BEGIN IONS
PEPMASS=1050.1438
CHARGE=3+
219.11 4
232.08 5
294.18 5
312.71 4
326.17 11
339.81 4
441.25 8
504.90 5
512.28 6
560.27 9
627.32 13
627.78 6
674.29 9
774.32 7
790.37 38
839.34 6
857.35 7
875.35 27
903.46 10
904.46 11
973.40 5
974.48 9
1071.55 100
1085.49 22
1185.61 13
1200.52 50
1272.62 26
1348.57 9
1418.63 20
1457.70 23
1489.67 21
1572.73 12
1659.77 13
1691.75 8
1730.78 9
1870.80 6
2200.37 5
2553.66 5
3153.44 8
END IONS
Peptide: FEDSHGTTPIDFAASN(deam)GQSNPALYDAFFK (confident, 98%)
Modified residues: deamidation on N16
Molecular formula: C142H198N34O48
Mass error: -0.1 ppm
Protein: Ankyrin (Fjoh_4067, A5FCJ6)
Protein positions: 120-148
Taxon: Flavobacterium johnsoniae
Stretches of unproven order: F1-T7, P9-I10, G17-Q18, F28-K29
Assigned peaks:
- int. FA, 219.11
- y2, 294.18
- int. PID, 326.17
- y3, 441.25
- y4, 512.28
- int. PALYD, 560.27
- y5, 627.32
- b12 2+, 674.29
- b7, 774.32
- y6, 790.37
- b8-H2O, 857.35
- b8, 875.35
- y7, 903.46
- y7 isotope, 904.46
- b19-H2O 2+, 973.40
- y8, 974.48
- y9, 1071.55
- b10, 1085.49
- y10, 1185.61
- b11, 1200.52
- y11, 1272.62
- b13, 1418.63
- y13, 1457.70
- b14, 1489.67
- y14, 1572.73
- y15, 1659.77
- b16, 1691.75
- y16, 1730.78

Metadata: Organism(s): Flavobacterium johnsoniae. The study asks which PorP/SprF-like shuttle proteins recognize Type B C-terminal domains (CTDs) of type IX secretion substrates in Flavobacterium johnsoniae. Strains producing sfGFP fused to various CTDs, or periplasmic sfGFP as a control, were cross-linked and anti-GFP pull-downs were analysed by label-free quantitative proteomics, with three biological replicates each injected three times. Recorded for this sample: strain: CJ1827 (streptomycin-resistant derivative of ATCC 17061); material: cell lysate; medium: Casitone Yeast Extract (CYE); extract: anti-GFP co-immunoprecipitation after DSSO cross-linking. Enzyme: trypsin. What were the spectra measured on? Q Exactive Plus. Fragment peaks have been charge-reduced to 1+ wherever their charge could be determined.